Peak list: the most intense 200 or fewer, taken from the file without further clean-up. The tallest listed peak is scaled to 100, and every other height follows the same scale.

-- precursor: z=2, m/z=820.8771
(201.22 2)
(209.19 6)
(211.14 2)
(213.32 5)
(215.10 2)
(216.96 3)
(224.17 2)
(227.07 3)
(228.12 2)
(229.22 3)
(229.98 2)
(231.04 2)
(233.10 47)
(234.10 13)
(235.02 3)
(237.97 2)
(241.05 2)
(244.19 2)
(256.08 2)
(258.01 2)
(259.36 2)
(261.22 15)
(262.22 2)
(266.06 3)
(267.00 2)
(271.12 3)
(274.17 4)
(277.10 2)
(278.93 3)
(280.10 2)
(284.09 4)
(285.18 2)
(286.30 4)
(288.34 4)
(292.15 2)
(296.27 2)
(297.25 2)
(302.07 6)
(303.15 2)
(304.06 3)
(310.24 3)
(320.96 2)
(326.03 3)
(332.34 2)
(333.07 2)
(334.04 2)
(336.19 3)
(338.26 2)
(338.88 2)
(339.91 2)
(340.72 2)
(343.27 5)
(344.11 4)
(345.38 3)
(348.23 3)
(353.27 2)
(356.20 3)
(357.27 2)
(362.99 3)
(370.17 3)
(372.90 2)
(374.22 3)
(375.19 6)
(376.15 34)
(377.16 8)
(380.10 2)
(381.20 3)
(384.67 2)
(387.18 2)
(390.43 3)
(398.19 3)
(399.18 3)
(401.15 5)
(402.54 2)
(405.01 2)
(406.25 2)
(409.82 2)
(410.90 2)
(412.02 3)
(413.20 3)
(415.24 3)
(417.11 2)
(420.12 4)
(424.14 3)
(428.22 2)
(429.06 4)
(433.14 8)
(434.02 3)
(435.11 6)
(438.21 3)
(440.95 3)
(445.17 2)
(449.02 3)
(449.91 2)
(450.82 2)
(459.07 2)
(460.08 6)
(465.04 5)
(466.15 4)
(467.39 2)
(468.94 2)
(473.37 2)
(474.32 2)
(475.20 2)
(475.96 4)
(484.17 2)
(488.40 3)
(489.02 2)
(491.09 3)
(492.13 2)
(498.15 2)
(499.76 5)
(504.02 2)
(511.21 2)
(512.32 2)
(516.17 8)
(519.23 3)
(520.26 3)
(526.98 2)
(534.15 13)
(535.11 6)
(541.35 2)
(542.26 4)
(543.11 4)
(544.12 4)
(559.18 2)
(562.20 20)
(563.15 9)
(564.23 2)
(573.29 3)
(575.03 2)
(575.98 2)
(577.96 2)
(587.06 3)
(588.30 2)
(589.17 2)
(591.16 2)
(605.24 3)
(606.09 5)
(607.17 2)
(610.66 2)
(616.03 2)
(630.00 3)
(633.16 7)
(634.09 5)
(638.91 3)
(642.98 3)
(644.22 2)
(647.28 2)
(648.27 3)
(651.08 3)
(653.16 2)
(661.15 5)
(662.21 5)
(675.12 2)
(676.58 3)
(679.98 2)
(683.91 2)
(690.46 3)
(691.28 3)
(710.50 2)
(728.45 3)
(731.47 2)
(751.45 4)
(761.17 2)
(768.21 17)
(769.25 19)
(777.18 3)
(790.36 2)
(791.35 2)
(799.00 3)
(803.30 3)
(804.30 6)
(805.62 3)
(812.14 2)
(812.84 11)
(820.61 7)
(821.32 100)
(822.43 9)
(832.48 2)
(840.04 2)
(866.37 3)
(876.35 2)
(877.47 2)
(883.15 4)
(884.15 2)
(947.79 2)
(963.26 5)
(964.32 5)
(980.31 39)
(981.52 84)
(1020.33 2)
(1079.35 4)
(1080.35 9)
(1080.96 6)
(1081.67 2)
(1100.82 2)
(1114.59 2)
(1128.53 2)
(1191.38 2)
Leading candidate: PYDGEVPDYTESLR
Certainty: almost certain, 99%
Also possible: none
Precursor error: +1.9 ppm | Intensity explained: 23% | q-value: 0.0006
Matched peaks: 375.19 -> y3 +SLR, 768.21 -> y6 +YTE, 980.31 -> y8 +PD, 261.22 -> b2 +PY, 376.15 -> b3 +D, 433.14 -> b4 +G, 562.20 -> b5 +E, 233.10 -> a2, 534.15 -> a5, 812.84 -> parent-NH3++, 377.16 -> b3 M+1, 434.02 -> b4 M+1, 563.15 -> b5 M+1

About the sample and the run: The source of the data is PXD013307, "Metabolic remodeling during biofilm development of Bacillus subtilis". The origin of the sample is Bacillus subtilis subsp. subtilis NCIB 3610 = ATCC 6051 = DSM 10. Sample details: strain: NCIB 3610; material: pellicle biofilm cells; time: 28 h. The digest was prepared with trypsin. The fragments were produced by HCD. Expect fragment mass errors of up to 0.5 m/z.